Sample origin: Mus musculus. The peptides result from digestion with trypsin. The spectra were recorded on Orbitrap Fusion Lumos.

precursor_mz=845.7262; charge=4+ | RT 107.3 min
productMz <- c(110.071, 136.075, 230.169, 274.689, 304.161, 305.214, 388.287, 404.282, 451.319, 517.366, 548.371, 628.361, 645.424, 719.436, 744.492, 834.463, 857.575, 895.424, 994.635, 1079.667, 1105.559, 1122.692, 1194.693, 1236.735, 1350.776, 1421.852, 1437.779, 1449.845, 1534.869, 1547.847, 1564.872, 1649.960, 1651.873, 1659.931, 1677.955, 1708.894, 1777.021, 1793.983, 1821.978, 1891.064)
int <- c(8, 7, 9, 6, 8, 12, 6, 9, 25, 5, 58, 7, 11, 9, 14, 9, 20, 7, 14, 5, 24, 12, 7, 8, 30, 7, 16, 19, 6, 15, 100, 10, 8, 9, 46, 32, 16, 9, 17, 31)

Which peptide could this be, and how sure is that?
(+304.21)-VLQVLHQNNVDLVNIGGTDIVDGNPK(+304.21) (prob. 0.99)

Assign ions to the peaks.
110.071 = Imm-H; 274.689 = y2^2; 305.214 = cleaved tag; 404.282 = b1; 451.319 = y1; 517.366 = b2; 548.371 = y2; 645.424 = b3; 719.436 = y4; 744.492 = b4; 834.463 = y5; 857.575 = b5; 994.635 = b6; 1122.692 = b7; 1236.735 = b8; 1350.776 = b9; 1421.852 = a10; 1449.845 = b10; 1547.847 = b11-17; 1564.872 = b11; 1649.960 = a12; 1677.955 = b12; 1777.021 = b13; 1891.064 = b14

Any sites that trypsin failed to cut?
None were missed.

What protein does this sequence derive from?
Utrophin (Utrn, E9Q6R7), residues 96 to 121 (not unique: other genes encoding it, 1).

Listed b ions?
b1, b2, b3, b4, b5, b6, b7, b8, b9, b10, b11, b12, b13 and b14.

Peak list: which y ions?
y1, y2, y4 and y5.